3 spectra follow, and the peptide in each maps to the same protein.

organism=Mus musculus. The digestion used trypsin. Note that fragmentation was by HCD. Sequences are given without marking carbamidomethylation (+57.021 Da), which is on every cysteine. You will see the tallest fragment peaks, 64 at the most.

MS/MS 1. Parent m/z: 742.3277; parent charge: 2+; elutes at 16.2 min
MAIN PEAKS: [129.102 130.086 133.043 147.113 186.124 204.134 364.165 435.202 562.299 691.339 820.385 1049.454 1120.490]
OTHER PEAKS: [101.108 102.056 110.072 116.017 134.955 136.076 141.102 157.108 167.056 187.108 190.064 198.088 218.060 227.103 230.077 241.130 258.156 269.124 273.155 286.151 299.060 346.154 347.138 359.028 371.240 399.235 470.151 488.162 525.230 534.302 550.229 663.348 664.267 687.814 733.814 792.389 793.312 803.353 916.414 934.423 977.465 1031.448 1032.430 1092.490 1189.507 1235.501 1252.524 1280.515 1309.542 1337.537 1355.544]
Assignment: RELYEENDACGK
P(correct): 0.99
Annotated peaks: {"b8": 1049.454, "y2": 204.134, "y1-H2O": 129.102, "y3": 364.165, "y4": 435.202, "Imm-C(cam)": 133.043, "b5": 691.339, "y1-NH3": 130.086, "y1": 147.113, "b4": 562.299, "b9": 1120.490, "y2-H2O": 186.124, "b6": 820.385, "b8-NH3": 1032.430, "a10": 1252.524, "b10": 1280.515, "b3": 399.235, "a4": 534.302, "internal CG": 218.060, "y3-NH3": 347.138, "b8^2": 525.230, "Imm-E": 102.056, "b2": 286.151, "b7": 934.423, "a3": 371.240, "y5": 550.229, "y2-NH3": 187.108, "a6": 792.389, "precursor-NH3^2": 733.814, "b2-NH3": 269.124, "y6": 664.267, "internal ND": 230.077, "y3-H2O": 346.154, "a5": 663.348, "y7": 793.312, "b11": 1337.537, "y11-H2O": 1309.542, "Imm-Y": 136.076, "a9": 1092.490, "a2": 258.156, "b8-H2O": 1031.448, "internal EEND": 488.162, "Imm-K": 101.108, "b7-H2O": 916.414, "internal CG-CO": 190.064, "b6-NH3": 803.353}

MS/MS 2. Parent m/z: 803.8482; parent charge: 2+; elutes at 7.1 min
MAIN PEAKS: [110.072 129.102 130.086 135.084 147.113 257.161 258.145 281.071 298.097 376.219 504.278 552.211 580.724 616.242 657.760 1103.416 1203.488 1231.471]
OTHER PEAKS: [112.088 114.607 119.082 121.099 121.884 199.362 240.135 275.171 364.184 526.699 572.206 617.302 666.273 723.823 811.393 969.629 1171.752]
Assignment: CHLRCTCDGATQK
P(correct): 0.99
Annotated peaks: {"y1-H2O": 129.102, "y2-NH3": 258.145, "b8": 1103.416, "b2": 298.097, "Imm-H": 110.072, "y1": 147.113, "b10^2": 616.242, "b11-H2O^2": 657.760, "y2-H2O": 257.161, "b10": 1231.471, "a10": 1203.488, "b9^2": 580.724, "y5": 504.278, "b8^2": 552.211, "y1-NH3": 130.086, "y3": 376.219, "b9-NH3^2": 572.206, "y2": 275.171, "Imm-R-NH3": 112.088}

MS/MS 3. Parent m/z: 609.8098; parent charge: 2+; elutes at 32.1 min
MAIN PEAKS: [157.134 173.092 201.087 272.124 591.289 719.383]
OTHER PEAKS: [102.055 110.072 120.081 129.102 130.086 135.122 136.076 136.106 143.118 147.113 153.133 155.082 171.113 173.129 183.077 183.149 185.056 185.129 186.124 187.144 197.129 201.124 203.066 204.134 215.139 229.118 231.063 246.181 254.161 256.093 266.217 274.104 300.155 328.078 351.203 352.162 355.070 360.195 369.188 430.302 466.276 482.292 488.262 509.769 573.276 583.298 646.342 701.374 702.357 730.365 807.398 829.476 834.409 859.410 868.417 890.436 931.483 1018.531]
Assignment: AEAIDPRDFGK
P(correct): 0.99
Annotated peaks: {"y6": 719.383, "b2": 201.087, "a2": 173.092, "internal AI-CO": 157.134, "b3": 272.124, "y6^2": 360.195, "y1": 147.113, "Imm-E": 102.055, "internal AID": 300.155, "y1-H2O": 129.102, "internal AI": 185.129, "internal DPR": 369.188, "y3": 351.203, "y1-NH3": 130.086, "y6-H2O": 701.374, "y6-NH3": 702.357, "y9": 1018.531, "y2": 204.134, "y9^2": 509.769, "internal PRDFG": 573.276, "internal PR": 254.161, "y7": 834.409, "internal ID": 229.118, "Imm-F": 120.081, "y2-H2O": 186.124, "internal ID-CO": 201.124, "b8": 868.417, "b2-H2O": 183.077}

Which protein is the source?
Mucin-2 (Fcgbpl1, E9PVG8).